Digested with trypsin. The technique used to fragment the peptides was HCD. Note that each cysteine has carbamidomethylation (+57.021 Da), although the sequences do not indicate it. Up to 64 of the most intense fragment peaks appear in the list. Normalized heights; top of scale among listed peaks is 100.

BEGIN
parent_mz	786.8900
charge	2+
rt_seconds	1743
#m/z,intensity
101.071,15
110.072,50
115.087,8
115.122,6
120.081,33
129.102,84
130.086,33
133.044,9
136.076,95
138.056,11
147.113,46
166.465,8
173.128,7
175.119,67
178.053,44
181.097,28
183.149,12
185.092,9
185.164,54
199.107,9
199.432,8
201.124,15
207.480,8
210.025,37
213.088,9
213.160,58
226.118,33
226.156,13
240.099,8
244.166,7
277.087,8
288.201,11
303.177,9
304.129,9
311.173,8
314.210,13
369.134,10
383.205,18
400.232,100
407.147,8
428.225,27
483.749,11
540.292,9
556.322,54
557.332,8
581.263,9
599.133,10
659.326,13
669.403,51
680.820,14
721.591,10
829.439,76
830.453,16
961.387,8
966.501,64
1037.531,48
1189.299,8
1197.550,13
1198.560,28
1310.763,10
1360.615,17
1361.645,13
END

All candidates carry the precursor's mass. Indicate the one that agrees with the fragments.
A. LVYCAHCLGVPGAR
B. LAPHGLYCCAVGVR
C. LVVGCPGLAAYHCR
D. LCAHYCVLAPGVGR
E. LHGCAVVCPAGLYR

A

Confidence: very strong
Peaks accounted for: 110.072 [imm(H)] | 133.044 [imm(C(cam))] | 136.076 [imm(Y)] | 175.119 [y1] | 185.164 [a2] | 213.160 [b2] | 226.118 [internal PGA] | 303.177 [y3] | 311.173 [internal GVPG] | 369.134 [internal CAH] | 383.205 [y4-NH3] | 400.232 [y4] | 483.749 [y9++] | 556.322 [y6] | 669.403 [y7] | 680.820 [y12++] | 829.439 [y8] | 966.501 [y9] | 1037.531 [y10] | 1197.550 [y11] | 1360.615 [y12]